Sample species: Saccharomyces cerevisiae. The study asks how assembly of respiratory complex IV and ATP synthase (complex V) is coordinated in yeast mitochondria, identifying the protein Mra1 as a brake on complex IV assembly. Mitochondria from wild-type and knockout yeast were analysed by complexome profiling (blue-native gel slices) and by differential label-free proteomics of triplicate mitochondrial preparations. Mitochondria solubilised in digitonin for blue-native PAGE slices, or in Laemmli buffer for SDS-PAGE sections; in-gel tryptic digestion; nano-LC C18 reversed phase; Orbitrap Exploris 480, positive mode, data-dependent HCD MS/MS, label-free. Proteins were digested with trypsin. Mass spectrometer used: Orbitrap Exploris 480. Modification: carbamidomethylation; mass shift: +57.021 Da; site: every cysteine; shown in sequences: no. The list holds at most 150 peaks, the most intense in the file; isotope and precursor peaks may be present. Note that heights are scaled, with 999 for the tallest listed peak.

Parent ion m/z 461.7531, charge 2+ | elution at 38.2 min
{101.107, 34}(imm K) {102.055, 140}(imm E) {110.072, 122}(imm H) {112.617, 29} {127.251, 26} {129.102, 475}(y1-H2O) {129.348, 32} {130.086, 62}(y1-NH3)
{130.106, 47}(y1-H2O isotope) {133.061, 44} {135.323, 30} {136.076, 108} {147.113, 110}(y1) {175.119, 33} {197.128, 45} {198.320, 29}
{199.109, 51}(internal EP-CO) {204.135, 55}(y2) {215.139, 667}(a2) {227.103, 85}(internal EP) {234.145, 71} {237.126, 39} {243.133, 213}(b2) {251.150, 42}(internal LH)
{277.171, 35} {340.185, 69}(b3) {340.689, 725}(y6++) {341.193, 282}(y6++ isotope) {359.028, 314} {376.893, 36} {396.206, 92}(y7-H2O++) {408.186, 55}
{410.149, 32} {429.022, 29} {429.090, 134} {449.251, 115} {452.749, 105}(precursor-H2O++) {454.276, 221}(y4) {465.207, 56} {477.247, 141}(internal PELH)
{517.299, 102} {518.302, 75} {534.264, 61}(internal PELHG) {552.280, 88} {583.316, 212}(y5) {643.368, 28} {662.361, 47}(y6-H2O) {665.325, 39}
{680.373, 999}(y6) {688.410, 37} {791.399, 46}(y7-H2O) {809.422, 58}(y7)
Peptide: LEPELHGK - 0.99
Mods: none
Formula: C41H67N11O13
Calculated mass: 921.4920 Da
Share of listed intensity explained: 76%
Backbone bonds with an ion: 6 of 7
From protein: Sideroflexin FSF1 (FSF1, Q12029)
Residues: 303-310
Taxon: Saccharomyces cerevisiae
Neutral mass: 921.492 Da
Order not fixed by the main ion series: L5-H6